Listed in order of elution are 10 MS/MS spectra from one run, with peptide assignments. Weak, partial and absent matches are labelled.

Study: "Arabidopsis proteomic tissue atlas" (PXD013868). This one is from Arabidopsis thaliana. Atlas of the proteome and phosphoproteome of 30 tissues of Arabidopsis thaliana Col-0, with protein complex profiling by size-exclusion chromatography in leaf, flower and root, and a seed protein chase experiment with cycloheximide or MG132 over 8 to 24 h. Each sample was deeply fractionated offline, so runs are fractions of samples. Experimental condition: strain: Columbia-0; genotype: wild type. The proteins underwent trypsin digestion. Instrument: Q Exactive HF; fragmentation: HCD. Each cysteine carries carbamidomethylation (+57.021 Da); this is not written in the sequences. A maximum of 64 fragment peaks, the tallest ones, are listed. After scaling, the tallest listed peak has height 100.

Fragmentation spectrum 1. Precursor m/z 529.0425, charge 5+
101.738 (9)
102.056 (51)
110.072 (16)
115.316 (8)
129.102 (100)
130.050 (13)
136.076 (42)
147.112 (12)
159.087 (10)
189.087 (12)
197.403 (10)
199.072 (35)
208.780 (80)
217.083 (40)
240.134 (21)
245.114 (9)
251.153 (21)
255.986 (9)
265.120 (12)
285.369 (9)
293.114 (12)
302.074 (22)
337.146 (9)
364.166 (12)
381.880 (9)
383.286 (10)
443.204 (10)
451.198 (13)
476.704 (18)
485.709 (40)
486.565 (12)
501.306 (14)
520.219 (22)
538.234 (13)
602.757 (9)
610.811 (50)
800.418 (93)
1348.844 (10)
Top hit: IHHHDSSSSSESEYEKPDSPSAVK picked at isotope +1
Estimated confidence: 90%
Modified residues: none; Backbone bonds with an ion: 9 of 23
Peak assignments:
102.056  immonium E
110.072  immonium H
129.102  y1-H2O+
136.076  immonium Y
147.112  y1+
251.153  b2+
364.166  b6++
451.198  b8++
485.709  b9-H2O++
501.306  y5+
538.234  b10++
602.757  b11++
610.811  y11++
800.418  y8+

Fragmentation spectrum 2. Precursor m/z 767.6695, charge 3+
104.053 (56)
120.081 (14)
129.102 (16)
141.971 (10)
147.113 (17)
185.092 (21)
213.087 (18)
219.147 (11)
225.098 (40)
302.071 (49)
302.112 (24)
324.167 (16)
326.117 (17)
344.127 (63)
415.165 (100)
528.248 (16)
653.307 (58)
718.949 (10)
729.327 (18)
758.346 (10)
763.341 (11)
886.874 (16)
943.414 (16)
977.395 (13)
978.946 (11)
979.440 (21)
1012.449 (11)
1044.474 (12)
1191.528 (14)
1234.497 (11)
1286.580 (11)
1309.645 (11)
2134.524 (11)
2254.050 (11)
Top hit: DPMAIDDQKDEEM(ox)ISSSSTGK picked at isotope +1
Estimated confidence: 90%
Modified residues: oxidation on M13; Backbone bonds with an ion: 6 of 20
Peak assignments:
104.053  immonium M
129.102  y1-H2O+
147.113  y1+
185.092  a2+
213.087  b2+
326.117  b3-H2O+
344.127  b3+
415.165  b4+
528.248  b5+
653.307  y7+
763.341  y14-NH3++
886.874  y16++
943.414  y17++
978.946  y18++
979.440  y18++ 13C
1044.474  y19++

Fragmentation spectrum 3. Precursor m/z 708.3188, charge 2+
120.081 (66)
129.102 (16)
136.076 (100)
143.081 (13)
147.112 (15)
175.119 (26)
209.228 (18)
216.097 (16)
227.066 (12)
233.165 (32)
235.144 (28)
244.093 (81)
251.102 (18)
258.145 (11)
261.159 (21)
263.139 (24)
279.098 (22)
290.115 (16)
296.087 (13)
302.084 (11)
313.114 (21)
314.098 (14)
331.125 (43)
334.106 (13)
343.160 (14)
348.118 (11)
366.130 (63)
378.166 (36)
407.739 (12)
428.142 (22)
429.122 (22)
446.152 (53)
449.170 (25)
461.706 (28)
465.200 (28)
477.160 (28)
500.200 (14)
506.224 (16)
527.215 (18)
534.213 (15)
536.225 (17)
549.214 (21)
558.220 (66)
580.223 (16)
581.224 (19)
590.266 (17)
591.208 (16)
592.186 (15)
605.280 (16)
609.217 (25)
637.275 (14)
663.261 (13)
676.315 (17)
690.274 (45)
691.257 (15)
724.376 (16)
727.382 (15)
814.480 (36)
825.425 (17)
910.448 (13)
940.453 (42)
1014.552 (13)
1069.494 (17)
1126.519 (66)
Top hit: AAM(ox)GEDTFW(diox)AIR
Estimated confidence: 85%
Modified residues: oxidation on M3 and dioxidation on W9; Precursor mass error: +3.1 ppm; Backbone bonds with an ion: 7 of 11
Peak assignments:
120.081  immonium F
143.081  b2+
175.119  y1+
290.115  b3+
591.208  b6+
605.280  y10-CH4SO++
637.275  y10++
676.315  p-CH4SO++
724.376  y5+
825.425  y6+
940.453  y7+
1069.494  y8+
1126.519  y9+

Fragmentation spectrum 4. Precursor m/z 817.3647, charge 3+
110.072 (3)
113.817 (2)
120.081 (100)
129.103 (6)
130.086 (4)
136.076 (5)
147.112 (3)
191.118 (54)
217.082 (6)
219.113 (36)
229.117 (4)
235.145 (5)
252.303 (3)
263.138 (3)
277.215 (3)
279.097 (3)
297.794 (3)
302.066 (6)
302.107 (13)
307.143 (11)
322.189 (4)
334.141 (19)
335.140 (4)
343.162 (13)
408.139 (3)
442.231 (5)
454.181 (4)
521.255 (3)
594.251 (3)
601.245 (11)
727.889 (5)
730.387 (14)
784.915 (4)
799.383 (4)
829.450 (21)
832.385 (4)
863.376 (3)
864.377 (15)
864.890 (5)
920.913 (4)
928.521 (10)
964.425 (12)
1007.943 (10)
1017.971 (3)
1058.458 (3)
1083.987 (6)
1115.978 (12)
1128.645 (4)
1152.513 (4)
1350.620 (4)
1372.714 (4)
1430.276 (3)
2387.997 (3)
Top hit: FADTSSLGSYANKEDYVFM(ox)CK picked at isotope +1
Estimated confidence: 99%
Modified residues: oxidation on M19; Backbone bonds with an ion: 11 of 20
Peak assignments:
120.081  immonium F
129.103  y1-H2O+
130.086  y1-NH3+
136.076  immonium Y
147.112  y1+
191.118  a2+
217.082  internal-DT
219.113  b2+
235.145  internal-YV-CO
263.138  internal-YV
279.097  internal-DY
307.143  y2+
334.141  b3+
408.139  internal-EDY
454.181  y3+
601.245  y4+
799.383  y6-CH4SO+
863.376  y6+
864.377  y14++
920.913  y15++
964.425  y16++
1007.943  y17++
1058.458  y18++
1083.987  y19-CH4SO++
1115.978  y19++

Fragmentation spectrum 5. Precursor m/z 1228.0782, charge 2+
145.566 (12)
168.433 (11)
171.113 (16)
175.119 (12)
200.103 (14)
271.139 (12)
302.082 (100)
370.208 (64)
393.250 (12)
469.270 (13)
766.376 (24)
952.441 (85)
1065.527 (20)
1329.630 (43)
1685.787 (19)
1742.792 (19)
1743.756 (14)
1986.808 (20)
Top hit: VAAQVEDGPCVTYIGEGGSGN(deam)FVK
Estimated confidence: 85%
Modified residues: deamidation on N21; Precursor mass error: +1.8 ppm; Backbone bonds with an ion: 10 of 23
Peak assignments:
171.113  b2+
200.103  internal-AQ
271.139  internal-AAQ
370.208  b4+
393.250  y3+
469.270  b5+
766.376  y8+
952.441  y10+
1065.527  y11+
1329.630  y13+
1685.787  y16+
1742.792  y17+

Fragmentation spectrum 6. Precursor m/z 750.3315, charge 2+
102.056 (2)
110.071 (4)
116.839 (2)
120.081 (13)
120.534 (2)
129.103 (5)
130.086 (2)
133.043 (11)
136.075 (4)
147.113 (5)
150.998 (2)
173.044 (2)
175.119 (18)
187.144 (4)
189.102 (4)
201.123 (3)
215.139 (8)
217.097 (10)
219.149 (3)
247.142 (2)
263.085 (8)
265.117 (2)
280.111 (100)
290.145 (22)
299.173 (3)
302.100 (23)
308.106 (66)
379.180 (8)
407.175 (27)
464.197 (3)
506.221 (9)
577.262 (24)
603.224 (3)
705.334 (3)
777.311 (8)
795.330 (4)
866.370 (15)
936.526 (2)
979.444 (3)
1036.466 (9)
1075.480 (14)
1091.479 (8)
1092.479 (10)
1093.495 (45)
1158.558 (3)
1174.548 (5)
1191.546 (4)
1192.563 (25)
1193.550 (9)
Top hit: CFVGGLAW(diox)ATDDR
Estimated confidence: 90%
Modified residues: dioxidation on W8; Precursor mass error: -1.8 ppm; Backbone bonds with an ion: 10 of 12
Peak assignments:
120.081  immonium F
133.043  a1+
175.119  y1+
219.149  internal-FV-CO
247.142  internal-FV
280.111  a2+
290.145  y2+
299.173  internal-GGLA
308.106  b2+
379.180  a3+
407.175  b3+
464.197  b4+
506.221  y4+
577.262  y5+
705.334  b7+
777.311  y6-H2O+
795.330  y6+
866.370  y7+
979.444  y8+
1036.466  y9+
1075.480  y10-H2O+
1093.495  y10+
1174.548  y11-H2O+
1192.563  y11+

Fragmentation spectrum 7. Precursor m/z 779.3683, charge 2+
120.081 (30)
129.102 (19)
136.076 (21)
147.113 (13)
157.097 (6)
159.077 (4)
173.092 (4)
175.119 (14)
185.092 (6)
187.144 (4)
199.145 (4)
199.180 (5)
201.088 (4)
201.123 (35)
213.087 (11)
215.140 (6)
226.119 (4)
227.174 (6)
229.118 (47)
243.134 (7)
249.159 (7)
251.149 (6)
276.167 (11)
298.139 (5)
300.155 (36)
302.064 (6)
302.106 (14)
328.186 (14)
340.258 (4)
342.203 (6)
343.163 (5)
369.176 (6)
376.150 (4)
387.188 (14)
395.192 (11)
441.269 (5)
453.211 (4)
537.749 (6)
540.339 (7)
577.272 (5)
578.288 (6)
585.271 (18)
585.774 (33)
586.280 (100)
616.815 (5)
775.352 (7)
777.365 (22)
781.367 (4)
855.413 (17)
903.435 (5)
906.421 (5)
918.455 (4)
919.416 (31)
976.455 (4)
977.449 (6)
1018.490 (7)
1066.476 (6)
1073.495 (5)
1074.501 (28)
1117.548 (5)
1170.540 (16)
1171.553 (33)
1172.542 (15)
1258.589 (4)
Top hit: DLASPPAEPWW(diox)TR
Estimated confidence: 45%
Close rivals: DLASPPAEPW(diox)WTR (45%)
The doubt is over which residue is modified.
Peak assignments, assuming the first:
157.097  internal-SP-CO
159.077  internal-AS
173.092  internal-AE-CO
175.119  y1+
185.092  internal-SP
201.088  internal-AE
201.123  a2+
229.118  b2+
276.167  y2+
298.139  internal-PAE
300.155  b3+
369.176  b4-H2O+
387.188  b4+
395.192  internal-PPAE
537.749  y8++
577.272  y9-H2O++
586.280  y9++
777.365  y5+
781.367  b8+
977.449  y7+
1074.501  y8+
1171.553  y9+
1258.589  y10+

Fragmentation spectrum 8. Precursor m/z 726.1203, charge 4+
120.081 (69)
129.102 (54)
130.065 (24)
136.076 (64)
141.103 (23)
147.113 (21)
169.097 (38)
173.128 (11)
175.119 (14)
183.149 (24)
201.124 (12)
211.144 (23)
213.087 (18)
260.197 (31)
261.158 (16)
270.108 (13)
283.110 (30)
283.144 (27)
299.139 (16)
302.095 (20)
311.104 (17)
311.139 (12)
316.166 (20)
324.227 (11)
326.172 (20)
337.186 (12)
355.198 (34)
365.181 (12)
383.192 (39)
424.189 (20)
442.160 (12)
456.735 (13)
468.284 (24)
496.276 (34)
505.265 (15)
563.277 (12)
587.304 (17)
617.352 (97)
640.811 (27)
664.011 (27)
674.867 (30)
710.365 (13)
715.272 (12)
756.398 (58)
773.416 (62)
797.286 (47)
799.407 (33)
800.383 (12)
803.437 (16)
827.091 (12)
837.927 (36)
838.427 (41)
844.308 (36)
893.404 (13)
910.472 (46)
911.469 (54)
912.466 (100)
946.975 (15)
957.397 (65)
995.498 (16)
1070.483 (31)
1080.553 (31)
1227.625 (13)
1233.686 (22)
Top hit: IKTEDPDLPAFYYDPLIHPISNTNK
Estimated confidence: 99%
Modified residues: none; Precursor mass error: -2.6 ppm; Backbone bonds with an ion: 13 of 24; Peptide ends: one end was not made by the enzyme
Peak assignments:
120.081  immonium F
129.102  y1-H2O+
136.076  immonium Y
141.103  internal-PA-CO
147.113  y1+
169.097  internal-PA
173.128  internal-IS-CO
183.149  internal-LP-CO
201.124  internal-IS
211.144  internal-LP
213.087  internal-DP
261.158  y2+
283.144  internal-FY-CO
311.139  internal-FY
316.166  internal-PAF
324.227  internal-PLI
326.172  internal-PDL
442.160  internal-YYD
456.735  b8++
505.265  b9++
563.277  y5+
587.304  b5+
617.352  y11++
664.011  y17+++
674.867  y12++
710.365  b18+++
756.398  y13++
773.416  y7+
837.927  y14++
838.427  y14++ 13C
910.472  y8+
911.469  y15++
912.466  b8+
946.975  y16++
995.498  y17++
1080.553  b10+
1227.625  b11+
1233.686  y11+

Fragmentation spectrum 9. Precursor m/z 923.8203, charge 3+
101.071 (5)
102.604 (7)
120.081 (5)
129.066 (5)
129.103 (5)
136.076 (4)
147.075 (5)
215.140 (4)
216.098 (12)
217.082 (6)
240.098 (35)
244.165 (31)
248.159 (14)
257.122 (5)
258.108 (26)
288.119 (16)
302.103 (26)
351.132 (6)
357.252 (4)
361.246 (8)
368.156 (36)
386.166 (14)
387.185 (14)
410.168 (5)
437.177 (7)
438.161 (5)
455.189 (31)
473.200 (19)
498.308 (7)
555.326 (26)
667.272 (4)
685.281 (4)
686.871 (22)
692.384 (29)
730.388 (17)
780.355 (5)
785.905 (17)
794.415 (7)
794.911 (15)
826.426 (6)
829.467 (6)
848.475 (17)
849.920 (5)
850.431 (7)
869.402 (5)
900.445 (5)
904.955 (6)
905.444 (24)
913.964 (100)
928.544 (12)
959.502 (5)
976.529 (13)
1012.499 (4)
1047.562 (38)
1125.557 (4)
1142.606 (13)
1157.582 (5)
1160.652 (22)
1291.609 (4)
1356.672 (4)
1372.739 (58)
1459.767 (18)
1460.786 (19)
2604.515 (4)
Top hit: SEAVVTEEAPKAETVEAVVTEEIIPK picked at isotope +1
Estimated confidence: 90%
Modified residues: none; Backbone bonds with an ion: 7 of 25
Peak assignments:
129.103  y1-H2O+
217.082  b2+
244.165  y2+
288.119  b3+
357.252  y3+
387.185  b4+
829.467  y7+
928.544  y8+
1012.499  b20-NH3++

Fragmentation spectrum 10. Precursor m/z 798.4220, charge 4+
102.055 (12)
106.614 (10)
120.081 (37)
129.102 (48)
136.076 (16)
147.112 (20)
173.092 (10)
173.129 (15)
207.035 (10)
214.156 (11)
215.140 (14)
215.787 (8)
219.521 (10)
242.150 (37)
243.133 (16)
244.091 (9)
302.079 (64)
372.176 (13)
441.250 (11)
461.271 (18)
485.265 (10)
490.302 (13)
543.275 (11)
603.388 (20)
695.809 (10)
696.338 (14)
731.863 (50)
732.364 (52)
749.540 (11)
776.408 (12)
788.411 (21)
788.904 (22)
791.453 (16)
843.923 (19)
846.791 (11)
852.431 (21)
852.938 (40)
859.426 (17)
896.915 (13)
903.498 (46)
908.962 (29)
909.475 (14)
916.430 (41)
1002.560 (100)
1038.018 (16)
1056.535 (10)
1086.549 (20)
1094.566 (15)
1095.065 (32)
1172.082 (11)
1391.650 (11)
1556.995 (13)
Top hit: KVYVIGGEGVLEELQIAGFTGLGGPEDGEKK picked at isotope +1
Estimated confidence: 99%
Modified residues: none; Backbone bonds with an ion: 15 of 30
Peak assignments:
102.055  immonium E
120.081  immonium F
129.102  y1-H2O+
136.076  immonium Y
147.112  y1+
214.156  internal-LQ-CO
215.140  internal-LE-CO
242.150  internal-LQ
243.133  internal-LE
244.091  internal-GGE
372.176  internal-LEE
461.271  y4+
490.302  b4+
603.388  b5+
696.338  y14++
731.863  y15++
732.364  y15++ 13C
788.411  y16++
843.923  y17-NH3++
852.431  y17++
852.938  y17++ 13C
859.426  y8+
903.498  b9+
908.962  y18++
916.430  y9+
1002.560  b10+
1038.018  y20++
1086.549  y11+
1094.566  y21++
1095.065  y21++ 13C